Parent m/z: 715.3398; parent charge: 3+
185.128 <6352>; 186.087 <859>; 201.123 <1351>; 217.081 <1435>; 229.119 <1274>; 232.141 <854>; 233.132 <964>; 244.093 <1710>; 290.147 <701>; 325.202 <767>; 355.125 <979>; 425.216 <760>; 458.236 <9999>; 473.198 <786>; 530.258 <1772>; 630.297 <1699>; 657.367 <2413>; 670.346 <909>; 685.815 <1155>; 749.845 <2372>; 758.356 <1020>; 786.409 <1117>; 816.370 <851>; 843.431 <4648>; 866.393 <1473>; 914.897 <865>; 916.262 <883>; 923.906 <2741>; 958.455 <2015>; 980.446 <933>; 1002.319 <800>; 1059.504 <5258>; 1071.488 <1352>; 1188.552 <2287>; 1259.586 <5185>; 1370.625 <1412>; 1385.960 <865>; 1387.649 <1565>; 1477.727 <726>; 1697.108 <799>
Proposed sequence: ALLDTDQQAETN[+0.9840]GEAKPARD (confidence 99%)
Elemental formula: C87H142N26O37 | Monoisotopic mass: 2143.0029 Da | Share of listed intensity explained: 84% | Cleavages seen: 14 of 19 | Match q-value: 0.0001 | From protein: Polyribonucleotide nucleotidyltransferase (pnp, Q8KBY3) | Residues: 714-733 | Observed mass: 2142.998 Da | Order taken from the database: A1-L2, T5-D6, A15-K16, P17-A18, R19-D20
What each peak is: 185.128 = b2 | 201.123 = internal LD-CO | 217.081 = internal DT | 229.119 = internal LD | 244.093 = internal DQ | 290.147 = y2 | 458.236 = y4 | 473.198 = internal TDQQ | 530.258 = y10²⁺ | 630.297 = y12²⁺ | 657.367 = y6 | 685.815 = y13-NH3²⁺ | 749.845 = y14-NH3²⁺ | 758.356 = y14²⁺ | 786.409 = y7 | 843.431 = y8 | 866.393 = y16²⁺ | 914.897 = y17-H2O²⁺ | 923.906 = y17²⁺ | 958.455 = y9 | 980.446 = y18²⁺ | 1059.504 = y10 | 1188.552 = y11 | 1259.586 = y12 | 1370.625 = y13-NH3 | 1387.649 = y13

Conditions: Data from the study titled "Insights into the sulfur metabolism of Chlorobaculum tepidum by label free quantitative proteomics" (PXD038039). Source species: Chlorobaculum tepidum TLS. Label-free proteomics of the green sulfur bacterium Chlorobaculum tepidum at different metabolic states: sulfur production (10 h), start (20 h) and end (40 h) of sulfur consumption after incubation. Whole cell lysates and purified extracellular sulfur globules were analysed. Experimental condition: material: whole cell lysate; time: 20 hours post incubation. The digest was prepared with trypsin. Fragmentation: HCD.